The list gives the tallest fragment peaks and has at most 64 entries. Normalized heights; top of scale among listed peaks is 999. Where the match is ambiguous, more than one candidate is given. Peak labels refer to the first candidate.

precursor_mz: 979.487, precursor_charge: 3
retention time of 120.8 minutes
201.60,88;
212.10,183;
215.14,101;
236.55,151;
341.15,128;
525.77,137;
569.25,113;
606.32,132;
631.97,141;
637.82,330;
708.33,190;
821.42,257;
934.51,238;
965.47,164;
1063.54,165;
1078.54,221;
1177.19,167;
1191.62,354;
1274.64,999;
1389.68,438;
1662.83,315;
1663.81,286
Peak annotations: internal PN 212.10 | internal PNE 341.15 | y12 2+ 637.82 | y7 708.33 | y8 821.42 | y9 934.51 | b7 965.47 | y10 1063.54 | b8 1078.54 | b9 1191.62 | y12 1274.64 | y13 1389.68 | b14 1662.83
Sequence: LQQYREM[Oxidation]LIADGIDPNELLNSM[Oxidation]AAAK (90%)
Modifications: oxidation on M7 and oxidation on M22 | Molecular formula: C125H206N34O43S2 | Intensity explained: 75% | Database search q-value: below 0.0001 | Observed mass: 2935.439 Da

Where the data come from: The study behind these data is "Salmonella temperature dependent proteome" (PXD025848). Sampled organism(s): Salmonella enterica subsp. enterica serovar Typhimurium str. 14028S. Peptides were generated by digestion with trypsin. Measured on Q Exactive.